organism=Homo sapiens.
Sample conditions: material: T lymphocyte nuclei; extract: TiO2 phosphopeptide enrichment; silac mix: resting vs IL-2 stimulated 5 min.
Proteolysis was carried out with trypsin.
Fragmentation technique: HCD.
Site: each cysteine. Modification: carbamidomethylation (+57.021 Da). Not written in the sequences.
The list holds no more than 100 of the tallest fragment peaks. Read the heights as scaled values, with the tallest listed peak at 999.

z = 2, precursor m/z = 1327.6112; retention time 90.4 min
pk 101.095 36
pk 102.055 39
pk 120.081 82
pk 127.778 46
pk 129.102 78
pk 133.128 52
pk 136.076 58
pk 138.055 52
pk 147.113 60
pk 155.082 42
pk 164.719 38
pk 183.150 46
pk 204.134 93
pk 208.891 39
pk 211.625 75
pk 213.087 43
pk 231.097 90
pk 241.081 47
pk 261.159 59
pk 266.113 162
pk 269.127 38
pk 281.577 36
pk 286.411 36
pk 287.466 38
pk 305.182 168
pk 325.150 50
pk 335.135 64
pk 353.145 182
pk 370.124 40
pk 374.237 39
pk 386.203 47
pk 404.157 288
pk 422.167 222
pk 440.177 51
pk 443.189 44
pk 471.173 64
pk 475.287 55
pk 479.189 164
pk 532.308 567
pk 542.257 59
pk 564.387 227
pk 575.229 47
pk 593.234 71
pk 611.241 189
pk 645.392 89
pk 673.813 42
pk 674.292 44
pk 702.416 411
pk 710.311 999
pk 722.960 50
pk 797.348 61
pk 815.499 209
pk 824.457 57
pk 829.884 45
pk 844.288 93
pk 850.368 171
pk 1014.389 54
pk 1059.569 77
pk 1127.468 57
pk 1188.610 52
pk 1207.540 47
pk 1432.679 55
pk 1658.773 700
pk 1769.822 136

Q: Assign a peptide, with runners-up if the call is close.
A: [-17.0265]-QGPSSGNVSAQPEEDEEDLGIGGLTGK [almost certain]

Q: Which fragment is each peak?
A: {"y1 +K": 147.113, "y2 +G": 204.134, "y3 +T": 305.182, "y5 +GL": 475.287, "y6 +G": 532.308, "y7 +I": 645.392, "y8 +G": 702.416, "y9 +L": 815.499, "y11 +ED": 1059.569, "y12 +E": 1188.610, "y14 +ED": 1432.679, "y16 +PE": 1658.773, "y16²⁺": 829.884, "b3 +[-17.0265]-QGP": 266.113, "b4 +S": 353.145, "b5 +S": 440.177, "b7 +GN": 611.241, "b8 +V": 710.311, "b9 +S": 797.348, "y1-H2O": 129.102, "b4-H2O": 335.135, "b5-H2O": 422.167, "b6-H2O": 479.189, "b7-H2O": 593.234, "b10-H2O": 850.368, "a4": 325.150, "GP internal": 155.082, "VSAQ internal": 386.203, "PSSGN internal": 443.189, "PEED internal": 471.173, "PSSGNV internal": 542.257, "E immonium": 102.055}